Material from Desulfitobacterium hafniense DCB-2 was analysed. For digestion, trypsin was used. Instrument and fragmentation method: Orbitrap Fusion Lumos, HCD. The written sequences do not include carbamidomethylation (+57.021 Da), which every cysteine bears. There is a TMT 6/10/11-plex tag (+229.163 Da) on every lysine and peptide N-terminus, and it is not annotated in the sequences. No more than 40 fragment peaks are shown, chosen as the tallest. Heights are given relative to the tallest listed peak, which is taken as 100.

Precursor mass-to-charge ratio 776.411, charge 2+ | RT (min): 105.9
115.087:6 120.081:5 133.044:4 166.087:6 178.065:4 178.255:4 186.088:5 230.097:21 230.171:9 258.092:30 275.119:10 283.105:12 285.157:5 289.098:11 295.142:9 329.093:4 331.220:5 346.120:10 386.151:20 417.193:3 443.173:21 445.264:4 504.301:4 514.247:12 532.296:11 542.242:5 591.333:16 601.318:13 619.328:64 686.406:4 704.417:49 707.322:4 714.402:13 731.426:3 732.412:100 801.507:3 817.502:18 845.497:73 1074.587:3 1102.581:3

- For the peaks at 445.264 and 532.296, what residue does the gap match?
  Peak-to-peak difference 87.032; matches serine (S), residue mass 87.032.

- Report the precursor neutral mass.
  Take the m/z, subtract 1.00728, multiply what remains by 2, and you get 1550.807 Da.

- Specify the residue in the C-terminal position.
  Residue: phenylalanine (F).

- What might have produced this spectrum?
  TGGSSLLPCQGVF, 99%

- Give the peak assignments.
  166.087 y1; 707.322 y6; 331.220 b1; 445.264 b3; 532.296 b4; 619.328 b5; 732.412 b6; 845.497 b7; 1102.581 b9; 601.318 b5-H2O; 714.402 b6-H2O; 504.301 a4; 591.333 a5; 704.417 a6; 817.502 a7; 1074.587 a9; 186.088 internal QG; 230.097 internal PC-CO; 258.092 internal PC; 285.157 internal QGV; 289.098 internal CQ; 346.120 internal CQG; 386.151 internal PCQ; 443.173 internal PCQG; 542.242 internal PCQGV; 120.081 Imm-F; 133.044 Imm-C(cam); 230.171 tag ion

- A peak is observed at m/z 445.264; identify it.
  That peak, m/z 445.264, is b3: the first 3 residues (TGG), charge 1+.

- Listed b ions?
  b1, b3, b4, b5, b6, b7 and b9.